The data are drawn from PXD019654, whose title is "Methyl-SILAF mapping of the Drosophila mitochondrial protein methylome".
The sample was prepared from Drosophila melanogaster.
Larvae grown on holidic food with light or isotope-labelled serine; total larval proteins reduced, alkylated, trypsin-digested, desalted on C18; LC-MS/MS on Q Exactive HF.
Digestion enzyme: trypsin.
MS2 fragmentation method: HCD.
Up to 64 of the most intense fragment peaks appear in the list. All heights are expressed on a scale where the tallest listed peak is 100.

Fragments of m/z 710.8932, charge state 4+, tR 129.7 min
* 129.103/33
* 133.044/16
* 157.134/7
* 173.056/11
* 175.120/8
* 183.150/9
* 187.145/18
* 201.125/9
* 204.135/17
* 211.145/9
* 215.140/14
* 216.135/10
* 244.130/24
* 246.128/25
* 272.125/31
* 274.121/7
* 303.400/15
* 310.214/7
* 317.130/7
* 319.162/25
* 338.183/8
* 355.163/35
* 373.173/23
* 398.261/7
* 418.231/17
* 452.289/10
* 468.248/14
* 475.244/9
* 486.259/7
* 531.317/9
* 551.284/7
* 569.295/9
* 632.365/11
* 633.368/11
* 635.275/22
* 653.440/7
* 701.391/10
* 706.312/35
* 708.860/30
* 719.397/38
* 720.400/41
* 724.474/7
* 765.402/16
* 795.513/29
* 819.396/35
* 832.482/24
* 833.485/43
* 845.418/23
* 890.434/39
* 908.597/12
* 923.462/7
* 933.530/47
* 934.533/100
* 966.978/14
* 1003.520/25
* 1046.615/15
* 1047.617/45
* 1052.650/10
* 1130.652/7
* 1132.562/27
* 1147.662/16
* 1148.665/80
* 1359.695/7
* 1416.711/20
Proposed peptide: SKKPIVAAISGVC(+57.02)LGGGLELALAC(+57.02)HYR (firm, 99%)
Theoretical neutral mass: 2839.5201 Da
Mass error: +8.3 ppm
Explained intensity: 36%
Bonds covered: 20 of 26
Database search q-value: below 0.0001
Neutral mass: 2839.544 Da
Peak assignments: {"imm(C(cam))": 133.04, "y1": 175.12, "b2": 216.14, "int(SGV)": 244.13, "int(PIV)": 310.21, "int(GVC(+57.02))": 317.13, "y2": 338.18, "b8^2": 398.26, "int(PIVAA)": 452.29, "y3": 475.24, "y4": 635.28, "b6": 653.44, "y5": 706.31, "y13^2": 708.86, "b7": 724.47, "y14^2": 765.40, "b8": 795.51, "y6": 819.40, "y15^2": 845.42, "y7": 890.43, "b9": 908.60, "y17^2": 923.46, "y18^2": 966.98, "y8": 1003.52, "b11": 1052.65, "y9": 1132.56, "y12": 1359.70, "y13": 1416.71}
Further peaks fit a co-eluting peptide: DGVTLTLSTLVDGK [z=2] - b2 173.06, y2 204.14, b3 272.13, y3 319.16, b4 373.17, y4 418.23, b5 486.26, y5 531.32, y6 632.37, y7 719.40, y8 832.48, y9 933.53, y10 1046.62, y11 1147.66